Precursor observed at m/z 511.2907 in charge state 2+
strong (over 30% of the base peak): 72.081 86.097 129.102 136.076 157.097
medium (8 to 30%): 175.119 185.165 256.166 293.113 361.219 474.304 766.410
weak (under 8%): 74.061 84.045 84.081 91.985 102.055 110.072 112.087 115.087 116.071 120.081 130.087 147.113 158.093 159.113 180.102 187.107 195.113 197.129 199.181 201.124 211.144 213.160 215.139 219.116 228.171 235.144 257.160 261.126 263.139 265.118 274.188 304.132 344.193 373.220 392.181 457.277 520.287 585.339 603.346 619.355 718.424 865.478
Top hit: (carb)-LVYEISVR (confidence 0.90)
Molecular formula: C46H76N12O14
Calculated mass: 1020.5604 Da
Precursor error: +6.3 ppm
Intensity explained: 88%
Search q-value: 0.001
Neutral mass: 1020.567 Da
Residues whose order the peaks leave open: none
Peaks accounted for: 157.097 b(1), 129.102 a(1), 86.097 Imm-L/I, 72.081 Imm-V, 136.076 Imm-Y, 175.119 y(1), 256.166 b(2), 474.304 y(4), 766.410 y(6), 293.113 int(YE), 361.219 y(3), 603.346 y(5), 265.118 int(YE-CO), 235.144 int(VY-CO), 158.093 y(1)-NH3, 187.107 int(SV), 865.478 y(7), 159.113 int(SV-CO), 263.139 int(VY), 274.188 y(2), 112.087 Imm-R-NH3, 228.171 a(2), 344.193 y(3)-NH3, 102.055 Imm-E, 84.045 Imm-E-H2O, 201.124 int(IS), 257.160 y(2)-NH3, 392.181 int(VYE), 457.277 y(4)-NH3, 585.339 y(5)-H2O

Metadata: Sample details: organism: Vibrio anguillarum. Peptides were generated by digestion with trypsin. Spectra from Q Exactive, fragmentation method HCD.